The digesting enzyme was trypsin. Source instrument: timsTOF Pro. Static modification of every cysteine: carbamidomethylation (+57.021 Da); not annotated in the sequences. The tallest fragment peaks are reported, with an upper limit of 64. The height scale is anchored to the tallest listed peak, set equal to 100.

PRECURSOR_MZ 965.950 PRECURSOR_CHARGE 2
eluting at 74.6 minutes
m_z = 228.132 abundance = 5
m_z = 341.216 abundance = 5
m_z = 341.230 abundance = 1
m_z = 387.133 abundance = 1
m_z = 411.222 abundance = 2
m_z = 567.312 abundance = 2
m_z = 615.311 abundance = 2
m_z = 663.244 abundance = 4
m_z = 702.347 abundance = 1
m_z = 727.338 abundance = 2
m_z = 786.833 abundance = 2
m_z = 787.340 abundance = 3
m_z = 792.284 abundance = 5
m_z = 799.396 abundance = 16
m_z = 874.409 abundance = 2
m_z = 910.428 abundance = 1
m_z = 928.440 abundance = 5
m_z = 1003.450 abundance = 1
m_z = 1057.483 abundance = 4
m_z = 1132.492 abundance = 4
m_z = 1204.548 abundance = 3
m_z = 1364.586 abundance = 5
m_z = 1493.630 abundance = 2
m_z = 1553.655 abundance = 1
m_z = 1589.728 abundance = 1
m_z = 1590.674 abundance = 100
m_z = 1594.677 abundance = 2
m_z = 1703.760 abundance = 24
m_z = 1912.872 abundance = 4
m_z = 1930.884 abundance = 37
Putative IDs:
1. LNIPECFEEPSGFTYK - 99%
Modifications: only the fixed ones | Chemical formula: C88H127N19O28S | Theoretical neutral mass: 1929.8819 Da | Intensity explained: 96% | Cleavages seen: 11 of 15 | Precursor neutral mass: 1929.885 Da | Order not fixed by the main ion series: L1-N2, G12-F13, T14-K16
Identified fragments:
b2: 228.132
b3: 341.216
int(PEC): 387.133
y3: 411.222
b5: 567.312
y5: 615.311
int(PECFE): 663.244
y6: 702.347
b6: 727.338
y13-H2O^2+: 786.833
y13-H2O^2+ 13C: 787.340
int(PECFEE): 792.284
y7: 799.396
b7: 874.409
y8-H2O: 910.428
y8: 928.440
b8: 1003.450
y9: 1057.483
b9: 1132.492
y10: 1204.548
y11: 1364.586
y12: 1493.630
y13: 1590.674
y14: 1703.760
precursor: 1930.884